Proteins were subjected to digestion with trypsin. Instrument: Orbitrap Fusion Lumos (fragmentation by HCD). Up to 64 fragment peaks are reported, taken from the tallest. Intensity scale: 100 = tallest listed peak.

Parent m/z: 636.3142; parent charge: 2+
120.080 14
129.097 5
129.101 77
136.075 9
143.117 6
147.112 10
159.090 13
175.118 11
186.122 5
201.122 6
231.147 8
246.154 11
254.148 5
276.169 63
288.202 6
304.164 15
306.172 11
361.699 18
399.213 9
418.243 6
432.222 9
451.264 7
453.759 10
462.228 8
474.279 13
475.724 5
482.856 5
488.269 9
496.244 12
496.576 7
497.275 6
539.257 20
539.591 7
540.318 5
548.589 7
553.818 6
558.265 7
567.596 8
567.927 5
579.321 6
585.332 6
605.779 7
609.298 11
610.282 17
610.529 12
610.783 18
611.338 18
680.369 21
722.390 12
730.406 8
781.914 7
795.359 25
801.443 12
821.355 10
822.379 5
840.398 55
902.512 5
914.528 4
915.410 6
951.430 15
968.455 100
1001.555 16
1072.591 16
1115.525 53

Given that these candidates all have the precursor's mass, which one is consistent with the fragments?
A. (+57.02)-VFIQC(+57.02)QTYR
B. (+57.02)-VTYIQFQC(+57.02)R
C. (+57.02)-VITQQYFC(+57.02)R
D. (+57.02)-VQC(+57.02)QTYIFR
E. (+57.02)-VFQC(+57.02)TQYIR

Choice E, (+57.02)-VFQC(+57.02)TQYIR. Count of matched b and y ions: 5 for A, 4 for B, 3 for C, 3 for D and 12 for E.

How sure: 85%
Fragment matches: 968.455 (y7); 129.101 (a1); 276.169 (a2); 840.398 (y6); 1115.525 (y8); 680.369 (y5); 304.164 (b2); 951.430 (y7-NH3); 120.080 (F immonium); 175.118 (y1); 821.355 (b6); 136.075 (Y immonium); 432.222 (b3); 451.264 (y3); 558.265 (y8++); 579.321 (y4); 288.202 (y2); 475.724 (y7-H2O++)